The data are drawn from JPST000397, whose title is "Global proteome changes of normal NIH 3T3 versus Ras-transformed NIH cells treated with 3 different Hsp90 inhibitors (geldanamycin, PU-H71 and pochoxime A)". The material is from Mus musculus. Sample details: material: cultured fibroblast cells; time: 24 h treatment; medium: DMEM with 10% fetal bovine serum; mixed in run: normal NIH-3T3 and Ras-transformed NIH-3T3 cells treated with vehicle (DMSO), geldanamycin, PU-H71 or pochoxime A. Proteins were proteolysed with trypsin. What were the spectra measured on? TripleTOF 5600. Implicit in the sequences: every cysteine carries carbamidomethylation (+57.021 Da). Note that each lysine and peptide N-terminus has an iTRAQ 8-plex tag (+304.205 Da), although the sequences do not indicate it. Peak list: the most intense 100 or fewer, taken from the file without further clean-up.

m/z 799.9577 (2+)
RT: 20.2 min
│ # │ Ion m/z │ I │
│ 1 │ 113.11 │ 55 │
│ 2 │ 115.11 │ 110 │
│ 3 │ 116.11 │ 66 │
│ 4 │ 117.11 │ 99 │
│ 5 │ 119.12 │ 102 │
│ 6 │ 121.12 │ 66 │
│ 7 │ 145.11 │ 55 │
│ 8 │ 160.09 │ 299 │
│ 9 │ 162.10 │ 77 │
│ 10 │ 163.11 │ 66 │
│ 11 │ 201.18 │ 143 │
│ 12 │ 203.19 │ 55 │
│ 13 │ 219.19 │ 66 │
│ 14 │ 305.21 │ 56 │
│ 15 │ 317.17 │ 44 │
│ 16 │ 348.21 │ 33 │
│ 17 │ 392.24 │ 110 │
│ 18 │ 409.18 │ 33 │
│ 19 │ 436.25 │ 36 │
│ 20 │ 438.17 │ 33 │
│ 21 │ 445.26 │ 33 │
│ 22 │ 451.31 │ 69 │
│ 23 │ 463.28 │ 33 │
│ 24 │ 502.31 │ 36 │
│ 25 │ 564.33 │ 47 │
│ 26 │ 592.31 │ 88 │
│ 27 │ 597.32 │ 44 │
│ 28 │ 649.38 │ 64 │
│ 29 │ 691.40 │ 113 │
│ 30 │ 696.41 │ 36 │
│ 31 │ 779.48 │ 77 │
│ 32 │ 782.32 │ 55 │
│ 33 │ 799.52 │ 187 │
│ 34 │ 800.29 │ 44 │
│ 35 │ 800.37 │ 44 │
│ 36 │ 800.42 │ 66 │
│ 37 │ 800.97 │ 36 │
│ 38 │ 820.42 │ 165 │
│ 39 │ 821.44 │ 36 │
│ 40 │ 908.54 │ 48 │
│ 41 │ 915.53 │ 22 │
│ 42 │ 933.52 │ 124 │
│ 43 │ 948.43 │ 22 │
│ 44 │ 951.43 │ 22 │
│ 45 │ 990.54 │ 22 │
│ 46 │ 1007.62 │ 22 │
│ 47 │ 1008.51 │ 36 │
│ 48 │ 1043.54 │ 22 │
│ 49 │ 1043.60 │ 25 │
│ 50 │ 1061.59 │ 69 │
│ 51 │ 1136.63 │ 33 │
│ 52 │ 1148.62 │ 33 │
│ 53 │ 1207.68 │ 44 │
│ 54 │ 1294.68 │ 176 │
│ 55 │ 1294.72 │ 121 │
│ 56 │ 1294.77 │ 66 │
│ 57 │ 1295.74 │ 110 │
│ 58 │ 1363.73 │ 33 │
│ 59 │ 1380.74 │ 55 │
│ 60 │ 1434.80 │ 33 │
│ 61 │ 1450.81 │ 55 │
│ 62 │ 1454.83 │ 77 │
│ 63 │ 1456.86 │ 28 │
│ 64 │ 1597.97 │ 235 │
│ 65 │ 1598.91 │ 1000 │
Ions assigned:
ion	m/z
y1	451.31
y4	779.48
y5	908.54
y6	1007.62
y7	1136.63
y8	1207.68
b1	392.24
b2	463.28
b3	592.31
b4	691.40
b5	820.42
b6	933.52
b7	1061.59
b8	1148.62
y3-NH3	649.38
b6-H2O	915.53
b7-H2O	1043.54
a3	564.33
parent	1598.91
reporter ion	113.11
reporter ion	115.11
reporter ion	116.11
reporter ion	117.11
reporter ion	119.12
reporter ion	121.12
Peptide call: SAEVELQSK
Match confidence: 0.99
Not ruled out: -
Modified residues: only the fixed ones
Formula: C55[13C]14H119N17[15N]2O23
Theoretical neutral mass: 1597.9137 Da
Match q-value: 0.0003
Taxon: Mus musculus
Order taken from the database: none